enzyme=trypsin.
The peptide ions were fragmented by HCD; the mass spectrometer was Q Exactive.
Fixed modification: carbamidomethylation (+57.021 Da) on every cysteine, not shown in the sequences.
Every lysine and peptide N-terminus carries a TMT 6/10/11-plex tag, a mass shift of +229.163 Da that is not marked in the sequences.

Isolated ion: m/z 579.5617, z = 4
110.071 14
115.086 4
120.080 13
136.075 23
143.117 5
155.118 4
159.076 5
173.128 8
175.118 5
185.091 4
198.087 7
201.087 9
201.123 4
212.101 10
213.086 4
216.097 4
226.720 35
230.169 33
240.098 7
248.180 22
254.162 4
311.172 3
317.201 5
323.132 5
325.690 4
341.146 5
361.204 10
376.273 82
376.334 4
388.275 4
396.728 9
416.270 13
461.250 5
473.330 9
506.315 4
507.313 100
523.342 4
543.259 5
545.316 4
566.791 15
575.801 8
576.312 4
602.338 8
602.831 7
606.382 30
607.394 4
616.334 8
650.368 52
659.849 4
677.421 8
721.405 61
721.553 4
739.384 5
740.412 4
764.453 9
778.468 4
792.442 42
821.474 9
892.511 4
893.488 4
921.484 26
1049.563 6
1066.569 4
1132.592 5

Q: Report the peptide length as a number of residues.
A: It has 19 residues.

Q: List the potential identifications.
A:
* SVYAAAEQTVSSAGSAVMK [0.99]

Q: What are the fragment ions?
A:
mz,ion
507.313,y2+
376.273,y1+
721.405,b5+
650.368,b4+
792.442,b6+
230.169,cleaved tag
606.382,y3+
921.484,b7+
136.075,imm Y
416.270,b2+
821.474,y6+
764.453,y5+
201.087,int AE
677.421,y4+
173.128,int TV-CO
198.087,int SAG-H2O
1132.592,b9-H2O+
317.201,b1+
159.076,int SA
607.394,y3+ 13C
216.097,int SAG
388.275,a2+
201.123,int TV
892.511,y7+
1066.569,y9+
254.162,y2++
893.488,a7+

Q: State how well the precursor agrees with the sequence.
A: The m/z should be 579.5634 in theory, so the error is -2.9 ppm.

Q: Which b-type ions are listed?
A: b1, b2, b4, b5, b6 and b7.

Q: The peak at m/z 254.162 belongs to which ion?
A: m/z 254.162 is due to y2++, that is, the last 2 residues (MK), charge 2+.